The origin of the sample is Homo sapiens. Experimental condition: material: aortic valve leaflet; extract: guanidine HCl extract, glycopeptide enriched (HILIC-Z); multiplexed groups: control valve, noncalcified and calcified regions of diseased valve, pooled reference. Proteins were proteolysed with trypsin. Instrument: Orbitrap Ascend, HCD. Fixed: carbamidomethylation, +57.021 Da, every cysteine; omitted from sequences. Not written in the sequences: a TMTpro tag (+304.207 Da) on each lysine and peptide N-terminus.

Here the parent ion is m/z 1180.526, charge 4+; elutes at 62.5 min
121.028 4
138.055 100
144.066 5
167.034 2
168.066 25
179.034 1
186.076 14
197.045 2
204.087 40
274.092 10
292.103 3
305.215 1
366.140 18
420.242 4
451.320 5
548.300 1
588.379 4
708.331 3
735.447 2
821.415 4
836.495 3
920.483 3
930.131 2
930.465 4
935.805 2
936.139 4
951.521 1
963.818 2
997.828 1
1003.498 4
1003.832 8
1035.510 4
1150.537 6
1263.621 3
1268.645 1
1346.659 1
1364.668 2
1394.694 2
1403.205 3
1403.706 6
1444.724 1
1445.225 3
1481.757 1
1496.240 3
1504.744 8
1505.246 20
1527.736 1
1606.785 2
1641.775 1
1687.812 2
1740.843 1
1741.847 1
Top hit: DQCIVDDITYNVN(HexNAc4Hex5NeuAc1)DTFHK - 90%
Theoretical neutral mass: 4718.0707 Da
Intensity explained: 91%
Cleavages seen: 17 of 17
Annotated peaks:
121.028 4 unknown
138.055 100 oxonium HexNAc fragment
144.066 5 oxonium HexNAc fragment
167.034 2 unknown
168.066 25 oxonium HexNAc-2H2O
179.034 1 unknown
186.076 14 oxonium HexNAc-H2O
197.045 2 unknown
204.087 40 oxonium HexNAc
274.092 10 oxonium NeuAc-H2O
292.103 3 oxonium NeuAc
305.215 1 intact tag
366.140 18 oxonium HexHexNAc
420.242 4 b1
451.320 5 y1
548.300 1 b2
588.379 4 y2
708.331 3 b3
735.447 2 y3
821.415 4 b4
836.495 3 y4
920.483 3 b5
930.131 2 unknown
930.465 4 unknown
935.805 2 Y0(3+)
936.139 4 Y0(3+) 13C
951.521 1 y5
963.818 2 unknown
997.828 1 unknown
1003.498 4 Y1(3+)
1003.832 8 Y1(3+) 13C
1035.510 4 b6
1150.537 6 b7
1263.621 3 b8
1268.645 1 unknown
1346.659 1 b9-H2O
1364.668 2 b9
1394.694 2 unknown
1403.205 3 Y0(2+)
1403.706 6 Y0(2+) 13C
1444.724 1 unknown
1445.225 3 unknown
1481.757 1 unknown
1496.240 3 unknown
1504.744 8 Y1(2+)
1505.246 20 Y1(2+) 13C
1527.736 1 b10
1606.785 2 unknown
1641.775 1 b11
1687.812 2 unknown
1740.843 1 b12
1741.847 1 b12 13C